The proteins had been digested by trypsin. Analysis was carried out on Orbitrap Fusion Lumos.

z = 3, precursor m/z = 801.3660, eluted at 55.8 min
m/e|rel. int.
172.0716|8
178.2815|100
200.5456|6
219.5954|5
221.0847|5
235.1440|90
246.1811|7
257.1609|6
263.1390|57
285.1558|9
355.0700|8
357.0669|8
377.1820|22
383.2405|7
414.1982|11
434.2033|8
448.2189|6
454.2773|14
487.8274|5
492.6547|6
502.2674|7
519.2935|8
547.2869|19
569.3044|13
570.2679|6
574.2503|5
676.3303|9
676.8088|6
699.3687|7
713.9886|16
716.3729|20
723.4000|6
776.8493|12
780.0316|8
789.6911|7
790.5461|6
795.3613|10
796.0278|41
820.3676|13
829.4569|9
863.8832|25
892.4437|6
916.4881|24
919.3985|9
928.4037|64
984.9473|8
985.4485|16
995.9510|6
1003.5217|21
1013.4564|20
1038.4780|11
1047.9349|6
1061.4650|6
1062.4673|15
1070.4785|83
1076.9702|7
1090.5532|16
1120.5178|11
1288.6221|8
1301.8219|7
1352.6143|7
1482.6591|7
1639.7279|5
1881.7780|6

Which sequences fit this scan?
YVNGLESSAEDM[Oxidation]SSSLFDAHVK
Match confidence: confident
Runners-up: n/a

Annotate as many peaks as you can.
* 172.07 = internal NG
* 235.14 = a2
* 246.18 = y2
* 263.14 = b2
* 285.16 = y5^2
* 377.18 = b3
* 383.24 = y3
* 414.20 = internal NGLE
* 434.20 = b4
* 454.28 = y4
* 502.27 = y9^2
* 519.29 = a5
* 547.29 = b5
* 569.30 = y5
* 676.33 = b6
* 676.81 = y12^2
* 713.99 = y20^3
* 716.37 = y6
* 776.85 = y14^2
* 780.03 = precursor-CH4SO^3
* 795.36 = precursor-H2O^3
* 820.37 = y15^2
* 829.46 = y7
* 863.88 = y16^2
* 916.49 = y8
* 919.40 = y17-H2O^2
* 928.40 = y17^2
* 984.95 = y18^2
* 985.45 = y18^2 isotope
* 1003.52 = y9
* 1013.46 = y19^2
* 1038.48 = y20-CH4SO^2
* 1061.47 = y20-H2O^2
* 1070.48 = y20^2
* 1090.55 = y10
* 1288.62 = y12-CH4SO
* 1352.61 = y12
* 1639.73 = y15